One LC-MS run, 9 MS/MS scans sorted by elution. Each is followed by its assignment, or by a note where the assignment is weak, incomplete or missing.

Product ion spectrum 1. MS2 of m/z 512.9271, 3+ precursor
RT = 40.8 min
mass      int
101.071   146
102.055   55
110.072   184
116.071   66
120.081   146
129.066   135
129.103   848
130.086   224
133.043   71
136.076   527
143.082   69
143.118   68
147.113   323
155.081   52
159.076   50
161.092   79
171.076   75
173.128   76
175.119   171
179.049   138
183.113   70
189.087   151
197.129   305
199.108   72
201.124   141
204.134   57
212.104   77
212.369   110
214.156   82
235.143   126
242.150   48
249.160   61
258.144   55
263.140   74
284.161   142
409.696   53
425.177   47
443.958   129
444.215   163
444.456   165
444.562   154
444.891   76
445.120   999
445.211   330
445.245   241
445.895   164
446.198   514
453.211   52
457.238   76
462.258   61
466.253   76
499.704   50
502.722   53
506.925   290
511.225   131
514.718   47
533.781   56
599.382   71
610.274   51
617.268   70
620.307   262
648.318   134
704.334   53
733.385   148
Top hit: QINDYVE[Carbamidomethyl]KGTQGK - 25%; or QINDYVEK[Carbamidomethyl]GTQGK - 10%; or anything else - 65%
The fragments leave the site open.
Assigned peaks, taking the likeliest candidate:
y1: 147.11
y2: 204.13
y9^2: 533.78
y11^2: 648.32
b2: 242.15
y1-H2O: 129.10
y1-NH3: 130.09
b4-H2O: 453.21
b5-NH3: 617.27
a1: 101.07
a2: 214.16
prec-H2O^3: 506.93
Y immonium: 136.08

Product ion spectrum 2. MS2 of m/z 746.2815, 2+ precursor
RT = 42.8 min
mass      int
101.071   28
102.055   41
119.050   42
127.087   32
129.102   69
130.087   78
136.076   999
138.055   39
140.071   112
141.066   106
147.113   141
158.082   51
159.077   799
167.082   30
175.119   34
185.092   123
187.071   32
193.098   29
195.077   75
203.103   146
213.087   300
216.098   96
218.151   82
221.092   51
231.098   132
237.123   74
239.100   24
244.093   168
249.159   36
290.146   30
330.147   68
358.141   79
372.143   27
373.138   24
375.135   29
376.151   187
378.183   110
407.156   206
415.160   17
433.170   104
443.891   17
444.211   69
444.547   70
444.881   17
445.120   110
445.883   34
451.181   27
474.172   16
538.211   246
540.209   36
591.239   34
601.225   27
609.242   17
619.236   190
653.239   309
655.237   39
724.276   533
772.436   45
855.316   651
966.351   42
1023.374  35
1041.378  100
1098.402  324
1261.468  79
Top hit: ETYGE[Carbamidomethyl]MADC[Carbamidomethyl]C[Carbamidomethyl]AK - 75%; or anything else - 25%
Assigned peaks:
y1: 147.11
y2: 218.15
y3: 378.18
y4: 538.21
y5: 653.24
y6: 724.28
y7: 855.32
y8: 1041.38
y9: 1098.40
y10: 1261.47
b2: 231.10
b4: 451.18
y1-H2O: 129.10
y1-NH3: 130.09
y8-H2O: 1023.37
b2-H2O: 213.09
b3-H2O: 376.15
b4-H2O: 433.17
b5-H2O: 619.24
a1: 102.06
a2: 203.10
int. AD-CO: 159.08
int. AD: 187.07
int. YG-CO: 193.10
int. GE[Carbamidomethyl]-CO: 216.10
int. YG: 221.09
int. GE[Carbamidomethyl]: 244.09
int. GE[Carbamidomethyl]M: 375.14
int. YGE[Carbamidomethyl]: 407.16
Y immonium: 136.08

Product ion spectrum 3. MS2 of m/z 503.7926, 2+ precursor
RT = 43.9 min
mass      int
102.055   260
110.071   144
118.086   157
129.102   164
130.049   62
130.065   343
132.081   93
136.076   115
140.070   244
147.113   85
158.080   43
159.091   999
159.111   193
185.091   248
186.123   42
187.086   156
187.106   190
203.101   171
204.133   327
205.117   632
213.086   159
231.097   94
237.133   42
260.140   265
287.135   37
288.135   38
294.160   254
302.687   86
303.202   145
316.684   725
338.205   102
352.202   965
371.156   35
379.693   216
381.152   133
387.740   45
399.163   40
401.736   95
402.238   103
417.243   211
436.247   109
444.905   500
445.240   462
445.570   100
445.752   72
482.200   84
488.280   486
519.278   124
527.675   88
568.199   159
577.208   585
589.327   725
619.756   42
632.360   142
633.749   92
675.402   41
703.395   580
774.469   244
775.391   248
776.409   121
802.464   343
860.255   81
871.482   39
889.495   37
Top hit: RHPQLAVSV - 98%
Assigned peaks:
y1: 118.09
y2: 205.12
b4: 519.28
b4^2: 260.14
b5: 632.36
b5^2: 316.68
b6: 703.40
b6^2: 352.20
b7: 802.46
b7^2: 401.74
b8: 889.50
y2-H2O: 187.11
b8-H2O: 871.48
b8-H2O^2: 436.25
a6: 675.40
a7: 774.47
H immonium: 110.07

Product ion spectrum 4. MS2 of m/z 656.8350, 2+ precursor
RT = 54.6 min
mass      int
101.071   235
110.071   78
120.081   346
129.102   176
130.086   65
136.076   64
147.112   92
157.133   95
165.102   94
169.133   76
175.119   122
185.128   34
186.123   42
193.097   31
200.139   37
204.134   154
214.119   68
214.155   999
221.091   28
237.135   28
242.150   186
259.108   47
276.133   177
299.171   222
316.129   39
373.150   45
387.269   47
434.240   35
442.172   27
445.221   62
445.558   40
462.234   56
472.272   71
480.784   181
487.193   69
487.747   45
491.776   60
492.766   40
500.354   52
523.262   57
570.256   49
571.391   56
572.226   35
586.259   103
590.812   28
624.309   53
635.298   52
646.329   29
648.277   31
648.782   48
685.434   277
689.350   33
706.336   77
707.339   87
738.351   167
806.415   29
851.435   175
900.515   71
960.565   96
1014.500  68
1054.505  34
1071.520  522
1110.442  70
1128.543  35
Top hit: [Carbamidomethyl]-AIGYLNTGYQR - 60%; or anything else - 40%
Assigned peaks:
y1: 175.12
y4: 523.26
y5: 624.31
y6: 738.35
y7: 851.44
y8: 1014.50
y9: 1071.52
b2: 242.15
b3: 299.17
b4: 462.23
a1: 101.07
a2: 214.16
a4: 434.24
int. GY-CO: 193.10
int. GY: 221.09
Y immonium: 136.08

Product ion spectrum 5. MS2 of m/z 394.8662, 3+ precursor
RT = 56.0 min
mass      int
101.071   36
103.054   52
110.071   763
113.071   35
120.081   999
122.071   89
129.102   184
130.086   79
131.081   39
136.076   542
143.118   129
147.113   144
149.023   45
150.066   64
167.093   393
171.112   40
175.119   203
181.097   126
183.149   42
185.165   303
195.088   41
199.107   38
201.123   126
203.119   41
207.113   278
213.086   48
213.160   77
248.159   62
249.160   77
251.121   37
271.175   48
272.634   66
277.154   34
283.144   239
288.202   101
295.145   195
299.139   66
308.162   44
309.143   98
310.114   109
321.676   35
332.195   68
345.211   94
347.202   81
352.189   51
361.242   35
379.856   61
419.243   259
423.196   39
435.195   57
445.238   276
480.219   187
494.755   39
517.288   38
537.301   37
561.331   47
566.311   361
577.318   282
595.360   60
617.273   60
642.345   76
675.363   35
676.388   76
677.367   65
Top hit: H[Carbamidomethyl]DLGHFMLR - 60%; or [Carbamidomethyl]-HDLGHFMLR - 30%
The fragments leave the site open.
Assigned peaks, taking the likeliest candidate:
y1: 175.12
y2: 288.20
y3: 419.24
y4: 566.31
y5^2: 352.19
y8^2: 494.76
b2: 310.11
b3: 423.20
b4: 480.22
b5: 617.27
b5^2: 309.14
y2-NH3: 271.18
a1: 167.09
int. LG-CO: 143.12
int. LG: 171.11
int. GH: 195.09
H immonium: 110.07
F immonium: 120.08

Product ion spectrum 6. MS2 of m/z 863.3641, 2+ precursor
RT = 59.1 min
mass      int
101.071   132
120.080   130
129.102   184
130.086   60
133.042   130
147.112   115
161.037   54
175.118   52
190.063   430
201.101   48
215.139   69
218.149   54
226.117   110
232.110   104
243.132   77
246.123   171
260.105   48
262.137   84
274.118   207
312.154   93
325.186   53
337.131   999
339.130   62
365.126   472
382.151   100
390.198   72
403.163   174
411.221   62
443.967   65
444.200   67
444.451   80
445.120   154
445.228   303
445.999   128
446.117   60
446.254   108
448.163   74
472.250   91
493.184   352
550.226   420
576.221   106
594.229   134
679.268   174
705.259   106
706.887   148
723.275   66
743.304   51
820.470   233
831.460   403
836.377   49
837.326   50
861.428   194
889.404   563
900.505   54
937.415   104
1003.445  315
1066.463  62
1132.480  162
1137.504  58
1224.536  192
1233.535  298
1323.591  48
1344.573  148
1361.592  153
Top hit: [Carbamidomethyl]-C[Carbamidomethyl]FQTENPLEC[Carbamidomethyl]QDK - 70%; or anything else - 30%
Assigned peaks:
y1: 147.11
y2: 262.14
y3: 390.20
y4: 550.23
y5: 679.27
y7: 889.40
y8: 1003.45
y9: 1132.48
y10: 1233.54
y11: 1361.59
b2: 365.13
b3: 493.18
b4: 594.23
b5: 723.28
y1-H2O: 129.10
y1-NH3: 130.09
y11-NH3: 1344.57
b4-H2O: 576.22
b5-H2O: 705.26
a1: 190.06
a2: 337.13
int. LE-CO: 215.14
int. LE: 243.13
int. NPL: 325.19
int. LEC[Carbamidomethyl]: 403.16
int. PLEC[Carbamidomethyl]QD: 743.30
Q immonium: 101.07
F immonium: 120.08
C(cam) immonium: 133.04

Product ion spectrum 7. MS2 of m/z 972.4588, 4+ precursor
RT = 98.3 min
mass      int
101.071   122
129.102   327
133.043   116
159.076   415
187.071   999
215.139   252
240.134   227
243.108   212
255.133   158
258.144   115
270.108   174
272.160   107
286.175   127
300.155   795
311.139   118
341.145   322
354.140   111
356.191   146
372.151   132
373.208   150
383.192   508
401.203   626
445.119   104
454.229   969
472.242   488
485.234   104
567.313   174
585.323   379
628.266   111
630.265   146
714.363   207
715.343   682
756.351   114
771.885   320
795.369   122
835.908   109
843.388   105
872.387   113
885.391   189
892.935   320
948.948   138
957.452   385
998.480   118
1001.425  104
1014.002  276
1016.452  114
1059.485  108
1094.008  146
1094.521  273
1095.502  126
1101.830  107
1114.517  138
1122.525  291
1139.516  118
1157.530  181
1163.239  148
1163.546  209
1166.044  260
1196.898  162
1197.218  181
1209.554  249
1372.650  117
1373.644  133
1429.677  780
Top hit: DALTAIEKPTGDEQSSGC[Carbamidomethyl]LENQLPAFLEELC[Carbamidomethyl]H[Carbamidomethyl]EK - 70%; or anything else - 30%
Assigned peaks:
y4: 630.27
y6: 872.39
y7: 1001.43
y8: 1114.52
y11: 1429.68
y11^2: 715.34
y12^2: 771.89
y13^2: 835.91
y14^2: 892.94
y15^2: 957.45
y16^2: 1014.00
y17^2: 1094.01
y18^2: 1122.53
y19^2: 1166.04
y20^2: 1209.55
b2: 187.07
b3: 300.16
b4: 401.20
b5: 472.24
b6: 585.32
b7: 714.36
y1-H2O: 129.10
y2-H2O: 258.14
y15-NH3^2: 948.95
y19-NH3^2: 1157.53
b4-H2O: 383.19
b5-H2O: 454.23
b6-H2O: 567.31
a2: 159.08
a3: 272.16
a4: 373.21
int. LT: 215.14
int. NQ: 243.11
int. ALT: 286.18
int. ENQ-H2O: 354.14
int. NQL: 356.19
int. ENQ: 372.15
int. LENQ: 485.23
Q immonium: 101.07
C(cam) immonium: 133.04

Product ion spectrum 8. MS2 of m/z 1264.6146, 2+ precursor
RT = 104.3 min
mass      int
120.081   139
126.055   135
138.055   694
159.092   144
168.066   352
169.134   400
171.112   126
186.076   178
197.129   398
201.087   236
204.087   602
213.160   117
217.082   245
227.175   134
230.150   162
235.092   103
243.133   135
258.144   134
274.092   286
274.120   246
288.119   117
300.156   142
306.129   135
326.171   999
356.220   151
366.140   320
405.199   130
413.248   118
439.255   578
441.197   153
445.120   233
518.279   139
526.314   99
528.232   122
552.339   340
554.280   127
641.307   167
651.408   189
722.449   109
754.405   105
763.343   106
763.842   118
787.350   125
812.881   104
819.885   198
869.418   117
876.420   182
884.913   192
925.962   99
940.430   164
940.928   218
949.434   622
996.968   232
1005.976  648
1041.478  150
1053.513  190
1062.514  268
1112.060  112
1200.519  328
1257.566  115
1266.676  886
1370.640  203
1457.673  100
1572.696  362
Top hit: SWVPH[Carbamidomethyl]TFESELSDPVELLVAES - 50%; or SWVPHTFE[Carbamidomethyl]SELSDPVELLVAES - 20%; or anything else - 30%
The fragments leave the site open.
Assigned peaks, taking the likeliest candidate:
y2: 235.09
y3: 306.13
y4: 405.20
y5: 518.28
b2: 274.12
b8: 1041.48
b11: 1370.64
b12: 1457.67
b13: 1572.70
b15^2: 884.91
b16^2: 949.43
b17^2: 1005.98
b18^2: 1062.51
b19^2: 1112.06
y2-H2O: 217.08
y3-H2O: 288.12
b16-H2O^2: 940.43
b17-H2O^2: 996.97
b18-H2O^2: 1053.51
int. VAE: 300.16
int. PVE: 326.17
int. ELL: 356.22
int. PVEL: 439.26
int. DPVE: 441.20
int. PVELL: 552.34
int. PVELLV: 651.41
F immonium: 120.08
W immonium: 159.09
b16-H2O^2 iso1: 940.93

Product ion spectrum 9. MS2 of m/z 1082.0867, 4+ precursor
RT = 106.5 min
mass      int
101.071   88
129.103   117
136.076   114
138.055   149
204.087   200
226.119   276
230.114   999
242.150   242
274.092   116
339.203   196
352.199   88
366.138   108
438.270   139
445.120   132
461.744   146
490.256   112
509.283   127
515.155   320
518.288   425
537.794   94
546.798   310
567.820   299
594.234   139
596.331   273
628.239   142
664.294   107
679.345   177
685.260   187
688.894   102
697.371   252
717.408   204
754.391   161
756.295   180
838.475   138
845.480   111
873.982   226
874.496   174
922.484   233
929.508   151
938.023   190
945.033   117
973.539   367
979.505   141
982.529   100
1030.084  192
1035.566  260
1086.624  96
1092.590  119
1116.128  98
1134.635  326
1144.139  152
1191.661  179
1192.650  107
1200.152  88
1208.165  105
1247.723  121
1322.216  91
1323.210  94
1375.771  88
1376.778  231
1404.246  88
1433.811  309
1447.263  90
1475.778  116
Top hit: TIHLTMPQLVLQGSYDLQDLLAQAELPAILH[Carbamidomethyl]TELNLQK - 30%; or TIHLTMPQLVLQGSYDLQDLLAQAE[Carbamidomethyl]LPAILHTELNLQK - 25%; or anything else - 45%
The fragments leave the site open.
Assigned peaks, taking the likeliest candidate:
y7: 845.48
y12: 1433.81
y12^2: 717.41
y14^2: 838.48
y15^2: 873.98
y16^2: 938.02
y17^2: 973.54
y18^2: 1030.08
y19^2: 1086.62
y20^2: 1144.14
y21^2: 1208.17
y23^2: 1322.22
y25^2: 1447.26
y26^2: 1475.78
b3: 352.20
b6: 697.37
b8: 922.48
b8^2: 461.74
b9: 1035.57
b9^2: 518.29
b10: 1134.64
b10^2: 567.82
b11: 1247.72
b12: 1375.77
y1-H2O: 129.10
y16-NH3^2: 929.51
b9-H2O^2: 509.28
int. PQ: 226.12
int. QL: 242.15
int. PQL: 339.20
int. PQLV: 438.27
Q immonium: 101.07
Y immonium: 136.08

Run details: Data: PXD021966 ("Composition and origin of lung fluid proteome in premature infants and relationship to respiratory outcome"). Source organism: Homo sapiens. The sample: material: blood plasma; clinical group: intubated premature infant with lung injury. The enzyme used for digestion was trypsin. Note that the data were acquired on Q Exactive with HCD fragmentation.